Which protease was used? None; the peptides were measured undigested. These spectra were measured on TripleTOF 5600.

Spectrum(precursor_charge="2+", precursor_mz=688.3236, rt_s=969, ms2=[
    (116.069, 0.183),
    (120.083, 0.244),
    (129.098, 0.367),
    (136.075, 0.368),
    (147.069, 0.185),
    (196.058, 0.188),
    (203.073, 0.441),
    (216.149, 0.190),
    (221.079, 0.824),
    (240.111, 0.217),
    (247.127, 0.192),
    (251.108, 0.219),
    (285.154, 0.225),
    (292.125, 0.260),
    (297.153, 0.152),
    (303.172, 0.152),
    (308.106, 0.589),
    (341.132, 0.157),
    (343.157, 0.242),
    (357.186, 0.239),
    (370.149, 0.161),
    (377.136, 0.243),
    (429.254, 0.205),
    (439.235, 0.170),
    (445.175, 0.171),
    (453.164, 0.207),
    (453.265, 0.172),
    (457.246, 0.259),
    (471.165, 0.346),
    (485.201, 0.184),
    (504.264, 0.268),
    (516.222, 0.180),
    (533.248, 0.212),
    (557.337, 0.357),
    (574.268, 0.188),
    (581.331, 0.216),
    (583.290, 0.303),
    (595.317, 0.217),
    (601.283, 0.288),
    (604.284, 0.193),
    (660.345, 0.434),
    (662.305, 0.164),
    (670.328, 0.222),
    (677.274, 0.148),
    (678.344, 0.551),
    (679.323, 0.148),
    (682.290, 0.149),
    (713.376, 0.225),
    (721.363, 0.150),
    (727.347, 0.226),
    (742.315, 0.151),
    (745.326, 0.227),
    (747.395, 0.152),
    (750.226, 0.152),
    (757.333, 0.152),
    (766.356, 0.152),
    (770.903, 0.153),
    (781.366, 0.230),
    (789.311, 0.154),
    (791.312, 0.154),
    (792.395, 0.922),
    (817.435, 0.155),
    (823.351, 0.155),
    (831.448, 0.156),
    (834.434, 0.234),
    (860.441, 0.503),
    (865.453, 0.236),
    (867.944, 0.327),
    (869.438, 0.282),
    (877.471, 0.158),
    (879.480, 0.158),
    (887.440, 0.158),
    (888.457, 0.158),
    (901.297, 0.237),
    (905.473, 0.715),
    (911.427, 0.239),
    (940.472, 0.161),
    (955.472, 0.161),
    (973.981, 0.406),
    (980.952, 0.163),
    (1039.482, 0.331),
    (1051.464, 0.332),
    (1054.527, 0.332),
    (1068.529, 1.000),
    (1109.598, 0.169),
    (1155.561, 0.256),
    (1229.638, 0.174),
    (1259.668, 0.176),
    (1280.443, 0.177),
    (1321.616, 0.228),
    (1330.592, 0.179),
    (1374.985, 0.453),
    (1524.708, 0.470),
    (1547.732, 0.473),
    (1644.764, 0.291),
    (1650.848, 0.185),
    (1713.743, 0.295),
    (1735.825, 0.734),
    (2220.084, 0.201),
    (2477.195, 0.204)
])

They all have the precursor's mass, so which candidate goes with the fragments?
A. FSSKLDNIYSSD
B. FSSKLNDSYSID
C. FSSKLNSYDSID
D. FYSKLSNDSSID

Chosen: A (FSSKLDNIYSSD).

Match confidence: 99%
Marked peaks:
b(9)	1068.529
b(7)	792.395
y(2)	221.079
b(8)	905.473
y(3)	308.106
b(6)	678.344
y(2)-H2O	203.073
b(6)-H2O	660.345
immonium Y	136.075
y(4)	471.165
y(9)	1054.527
b(10)	1155.561
immonium F	120.083
LDN internal	343.157
y(4)-H2O	453.164
b(8)-H2O	887.440
b(8)-NH3	888.457
a(8)	877.471
prec-H2O++	679.323